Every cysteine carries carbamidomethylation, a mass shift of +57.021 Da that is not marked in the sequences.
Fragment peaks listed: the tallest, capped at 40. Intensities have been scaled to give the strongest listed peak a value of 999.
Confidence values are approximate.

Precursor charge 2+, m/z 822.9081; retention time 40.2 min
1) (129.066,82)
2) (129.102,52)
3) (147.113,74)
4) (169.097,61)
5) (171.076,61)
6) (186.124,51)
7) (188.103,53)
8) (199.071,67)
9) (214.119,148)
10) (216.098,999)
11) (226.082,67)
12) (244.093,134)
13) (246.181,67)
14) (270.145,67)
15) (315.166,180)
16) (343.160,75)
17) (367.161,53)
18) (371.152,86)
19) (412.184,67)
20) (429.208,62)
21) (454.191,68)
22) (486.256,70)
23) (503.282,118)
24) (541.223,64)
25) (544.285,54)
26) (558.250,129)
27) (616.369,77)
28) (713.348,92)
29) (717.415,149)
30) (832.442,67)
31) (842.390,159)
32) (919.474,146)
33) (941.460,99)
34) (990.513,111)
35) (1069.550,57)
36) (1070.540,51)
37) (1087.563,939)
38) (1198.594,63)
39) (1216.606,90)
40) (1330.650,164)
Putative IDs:
- TNVNEPASDTLQEVK (99%)
Mods: none
Elemental formula: C68H113N19O28
Share of listed intensity explained: 85%
Backbone bonds with an ion: 12 of 14
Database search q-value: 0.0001
Observed mass: 1643.802 Da
Stretches of unproven order: T1-N2, Q12-E13
Matched peaks: 147.11 [y1], 246.18 [y2], 503.28 [y4], 616.37 [y5], 717.42 [y6], 832.44 [y7], 919.47 [y8], 990.51 [y9], 1087.56 [y10], 544.29 [y10^2], 1216.61 [y11], 1330.65 [y12], 216.10 [b2], 315.17 [b3], 429.21 [b4], 558.25 [b5], 129.10 [y1-H2O], 486.26 [y4-NH3], 1069.55 [y10-H2O], 1070.54 [y10-NH3], 1198.59 [y11-H2O], 199.07 [b2-NH3], 412.18 [b4-NH3], 541.22 [b5-NH3], 188.10 [a2], 169.10 [internal PA], 186.12 [internal NV-CO], 214.12 [internal NV], 226.08 [internal NE-H2O], 244.09 [internal NE], 343.16 [internal VNE]

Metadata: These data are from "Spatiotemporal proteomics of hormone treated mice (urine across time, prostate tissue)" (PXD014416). Biological source: Mus musculus. The sample: material: prostate; treatment: untreated; time: 8 weeks. Cleaved with trypsin. Fragmentation by HCD; spectra measured on Q Exactive.